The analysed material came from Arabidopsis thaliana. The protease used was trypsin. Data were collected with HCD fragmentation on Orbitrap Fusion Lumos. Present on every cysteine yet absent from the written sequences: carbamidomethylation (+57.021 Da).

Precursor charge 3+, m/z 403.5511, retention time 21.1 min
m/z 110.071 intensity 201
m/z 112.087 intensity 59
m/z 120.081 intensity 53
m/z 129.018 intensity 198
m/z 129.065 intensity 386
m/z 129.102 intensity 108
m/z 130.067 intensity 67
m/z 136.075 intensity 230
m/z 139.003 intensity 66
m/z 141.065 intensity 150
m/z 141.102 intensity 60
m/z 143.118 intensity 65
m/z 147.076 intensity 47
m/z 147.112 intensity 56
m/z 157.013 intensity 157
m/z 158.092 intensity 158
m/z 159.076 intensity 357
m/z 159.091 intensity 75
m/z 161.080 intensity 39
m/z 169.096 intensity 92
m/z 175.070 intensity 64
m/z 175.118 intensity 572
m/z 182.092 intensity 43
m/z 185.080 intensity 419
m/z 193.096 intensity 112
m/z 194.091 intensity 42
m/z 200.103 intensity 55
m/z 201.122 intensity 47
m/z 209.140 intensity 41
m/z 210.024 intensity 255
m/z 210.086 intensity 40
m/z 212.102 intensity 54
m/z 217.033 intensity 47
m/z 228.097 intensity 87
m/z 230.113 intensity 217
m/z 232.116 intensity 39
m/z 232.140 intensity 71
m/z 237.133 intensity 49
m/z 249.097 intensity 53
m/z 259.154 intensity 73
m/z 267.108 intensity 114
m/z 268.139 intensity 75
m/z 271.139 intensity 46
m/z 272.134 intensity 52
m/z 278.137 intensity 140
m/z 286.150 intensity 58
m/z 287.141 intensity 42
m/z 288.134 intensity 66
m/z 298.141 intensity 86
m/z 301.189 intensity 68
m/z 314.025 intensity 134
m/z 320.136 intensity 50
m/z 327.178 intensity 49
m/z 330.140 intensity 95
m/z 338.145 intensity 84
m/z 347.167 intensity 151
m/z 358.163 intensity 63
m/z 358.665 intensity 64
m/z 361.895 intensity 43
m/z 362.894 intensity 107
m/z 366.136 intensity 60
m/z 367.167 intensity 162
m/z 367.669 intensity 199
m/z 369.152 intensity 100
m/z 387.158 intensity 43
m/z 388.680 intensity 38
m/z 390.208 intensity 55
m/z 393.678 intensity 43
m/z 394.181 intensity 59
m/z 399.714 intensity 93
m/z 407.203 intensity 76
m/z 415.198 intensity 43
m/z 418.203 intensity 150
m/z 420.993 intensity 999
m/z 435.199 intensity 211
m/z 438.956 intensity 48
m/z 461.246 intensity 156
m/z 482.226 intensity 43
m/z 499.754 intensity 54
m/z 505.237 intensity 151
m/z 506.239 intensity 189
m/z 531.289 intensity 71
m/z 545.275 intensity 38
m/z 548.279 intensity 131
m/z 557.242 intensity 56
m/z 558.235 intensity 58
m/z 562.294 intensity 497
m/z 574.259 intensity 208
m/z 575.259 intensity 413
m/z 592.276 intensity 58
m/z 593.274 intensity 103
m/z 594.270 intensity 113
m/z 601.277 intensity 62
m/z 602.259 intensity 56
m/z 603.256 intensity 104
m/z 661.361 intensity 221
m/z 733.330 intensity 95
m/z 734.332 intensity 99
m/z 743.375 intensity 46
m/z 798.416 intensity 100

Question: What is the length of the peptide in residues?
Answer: Its length is 11 residues.

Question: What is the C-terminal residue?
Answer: Arginine, written R.

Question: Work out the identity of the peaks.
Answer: 175.118 (y1+ +R), 390.208 (y3+ +TN), 461.246 (y4+ +A), 562.294 (y5+ +T), 661.361 (y6+ +V), 798.416 (y7+ +H), 399.714 (y7++), 499.754 (y9++ +AE), 548.279 (b5+), 158.092 (y1-NH3+), 272.134 (y2-NH3+), 110.071 (imm(H)), 112.087 (imm(R-NH3))

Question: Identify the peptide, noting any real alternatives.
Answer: IPAEHVTATNR (99%)

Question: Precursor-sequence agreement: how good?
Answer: Theory gives m/z 403.5509; the error is then +0.4 ppm.

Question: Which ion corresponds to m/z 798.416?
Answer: m/z 798.416 is due to y7+, that is, the last 7 residues (HVTATNR), charge 1+.

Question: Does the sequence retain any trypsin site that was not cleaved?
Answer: No.

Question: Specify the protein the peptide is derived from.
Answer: (thale cress) hypothetical protein (AT9943_LOCUS18664, A0A7G2F6T4), residues 606 to 616; it is shared, with other genes numbering 4.